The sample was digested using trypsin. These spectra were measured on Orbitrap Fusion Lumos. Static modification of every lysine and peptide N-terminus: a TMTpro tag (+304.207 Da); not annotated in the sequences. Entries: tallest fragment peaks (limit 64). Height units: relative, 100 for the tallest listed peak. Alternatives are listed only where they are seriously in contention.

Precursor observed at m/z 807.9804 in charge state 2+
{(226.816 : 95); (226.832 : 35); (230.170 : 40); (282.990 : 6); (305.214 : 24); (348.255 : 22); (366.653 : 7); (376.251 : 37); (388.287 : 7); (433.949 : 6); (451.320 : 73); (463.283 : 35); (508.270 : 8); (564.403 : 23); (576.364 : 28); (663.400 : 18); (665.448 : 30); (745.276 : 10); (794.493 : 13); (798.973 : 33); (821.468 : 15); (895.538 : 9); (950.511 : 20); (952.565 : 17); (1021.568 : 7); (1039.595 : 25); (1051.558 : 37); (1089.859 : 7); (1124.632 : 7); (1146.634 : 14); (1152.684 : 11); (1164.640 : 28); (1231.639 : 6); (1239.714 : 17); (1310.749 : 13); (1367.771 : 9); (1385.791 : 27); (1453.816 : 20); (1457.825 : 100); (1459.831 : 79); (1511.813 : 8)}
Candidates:
#1 ASLSGTQ[Deamidated]TIK, probability 99%
PTMs: deamidation on Q7
Molecular formula: C58[13C]14H125N13[15N]4O23
Intensity explained: 52%
Bonds covered: 9 of 9
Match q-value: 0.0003
Precursor neutral mass: 1613.946 Da
Peak identities: tag ion at 305.21 | a1 at 348.26 | b1 at 376.25 | y1 at 451.32 | b2 at 463.28 | y2 at 564.40 | b3 at 576.36 | b4 at 663.40 | y3 at 665.45 | y4 at 794.49 | prec-H2O²⁺ at 798.97 | b6 at 821.47 | y5 at 895.54 | b7 at 950.51 | y6 at 952.57 | y7 at 1039.60 | b8 at 1051.56 | b9-H2O at 1146.63 | y8 at 1152.68 | b9 at 1164.64 | y9 at 1239.71